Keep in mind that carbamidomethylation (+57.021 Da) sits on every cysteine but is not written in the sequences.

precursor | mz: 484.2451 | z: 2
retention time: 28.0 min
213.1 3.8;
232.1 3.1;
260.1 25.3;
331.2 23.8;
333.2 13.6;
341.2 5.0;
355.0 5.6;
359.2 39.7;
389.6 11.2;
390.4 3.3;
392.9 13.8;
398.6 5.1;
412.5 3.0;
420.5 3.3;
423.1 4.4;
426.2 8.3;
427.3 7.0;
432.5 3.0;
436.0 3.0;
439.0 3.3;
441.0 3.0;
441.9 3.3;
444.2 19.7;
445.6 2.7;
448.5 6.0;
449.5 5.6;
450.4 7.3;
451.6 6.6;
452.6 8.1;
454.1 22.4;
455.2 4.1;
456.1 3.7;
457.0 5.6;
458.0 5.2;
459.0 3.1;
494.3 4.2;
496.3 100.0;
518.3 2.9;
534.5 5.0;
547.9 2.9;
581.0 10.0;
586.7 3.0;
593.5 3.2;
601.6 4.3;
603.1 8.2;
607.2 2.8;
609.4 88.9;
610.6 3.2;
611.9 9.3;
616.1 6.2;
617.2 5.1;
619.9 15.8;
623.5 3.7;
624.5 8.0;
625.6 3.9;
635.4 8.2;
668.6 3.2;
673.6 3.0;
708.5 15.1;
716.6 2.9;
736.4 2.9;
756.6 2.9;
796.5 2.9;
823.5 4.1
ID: SGDVIYTGR
Reliability: 99%
Alternatives: none close
Mods: none
Precursor mass error: -1.5 ppm
Cleavages seen: 6 of 8
Measured neutral mass: 966.476 Da
Order not shown by the fragments: S1-G2, G8-R9
Annotated peaks:
- 260.1: b3+
- 331.2: a4+
- 333.2: y3+
- 341.2: b4-H2O+
- 359.2: b4+
- 444.2: a5+
- 496.3: y4+
- 609.4: y5+
- 635.4: b6+
- 708.5: y6+
- 736.4: b7+
- 823.5: y7+

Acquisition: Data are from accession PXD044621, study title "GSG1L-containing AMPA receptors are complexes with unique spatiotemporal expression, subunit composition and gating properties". Organism of origin: Rattus norvegicus. Recorded for this sample: material: brain membranes; extract: affinity purified protein complexes, in-gel tryptic digest. Digest: trypsin. Instrument = LTQ Orbitrap Elite. Fragment masses are of low resolution, good to about 0.5 m/z.